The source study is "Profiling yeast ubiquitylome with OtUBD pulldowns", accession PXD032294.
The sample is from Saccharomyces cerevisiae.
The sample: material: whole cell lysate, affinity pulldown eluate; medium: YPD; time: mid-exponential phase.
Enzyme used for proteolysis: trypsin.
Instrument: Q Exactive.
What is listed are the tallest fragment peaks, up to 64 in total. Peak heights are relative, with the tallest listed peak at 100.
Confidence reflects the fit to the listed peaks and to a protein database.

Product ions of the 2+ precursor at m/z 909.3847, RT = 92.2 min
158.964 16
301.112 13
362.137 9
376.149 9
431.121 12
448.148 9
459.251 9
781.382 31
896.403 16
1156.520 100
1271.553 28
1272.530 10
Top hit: NGEM(+15.99)VDPYDYENSLR 0.90
Calculated monoisotopic mass: 1816.7574 Da | Intensity explained: 87% | Backbone bonds with an ion: 6 of 14
Labelled peaks:
301.112 b3+
362.137 int. M(+15.99)VD
376.149 int. EM(+15.99)V
431.121 b4-NH3+
448.148 b4+
781.382 y6+
896.403 y7+
1156.520 y9+
1271.553 y10+